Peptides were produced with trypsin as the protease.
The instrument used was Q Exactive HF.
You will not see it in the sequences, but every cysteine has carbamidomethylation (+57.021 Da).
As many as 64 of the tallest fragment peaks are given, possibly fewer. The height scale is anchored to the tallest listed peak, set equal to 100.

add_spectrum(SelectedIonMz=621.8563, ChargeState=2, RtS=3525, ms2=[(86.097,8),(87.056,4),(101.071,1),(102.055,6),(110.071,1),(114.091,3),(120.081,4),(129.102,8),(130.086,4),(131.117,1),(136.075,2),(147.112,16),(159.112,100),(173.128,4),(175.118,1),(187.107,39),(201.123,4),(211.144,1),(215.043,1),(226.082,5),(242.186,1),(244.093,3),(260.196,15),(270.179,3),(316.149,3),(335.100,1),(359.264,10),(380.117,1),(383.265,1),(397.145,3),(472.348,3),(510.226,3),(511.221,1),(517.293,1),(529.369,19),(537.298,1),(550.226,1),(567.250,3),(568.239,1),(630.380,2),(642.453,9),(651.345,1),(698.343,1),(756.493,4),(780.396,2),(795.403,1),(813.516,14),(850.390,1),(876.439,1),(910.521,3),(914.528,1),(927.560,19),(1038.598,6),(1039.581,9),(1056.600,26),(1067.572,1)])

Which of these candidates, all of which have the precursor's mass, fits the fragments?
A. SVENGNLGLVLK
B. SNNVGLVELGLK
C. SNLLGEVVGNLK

Answer: A

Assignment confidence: almost certain
Annotation: 86.097 = Imm-L/I, 87.056 = Imm-N, 102.055 = Imm-E, 129.102 = y1-H2O, 130.086 = y1-NH3, 147.112 = y1, 159.112 = a2, 187.107 = b2, 226.082 = internal EN-H2O, 242.186 = y2-H2O, 244.093 = internal EN, 260.196 = y2, 270.179 = internal GLV, 316.149 = b3, 359.264 = y3, 383.265 = internal LGLV, 472.348 = y4, 529.369 = y5, 642.453 = y6, 756.493 = y7, 813.516 = y8, 927.560 = y9, 1038.598 = y10-H2O, 1039.581 = y10-NH3, 1056.600 = y10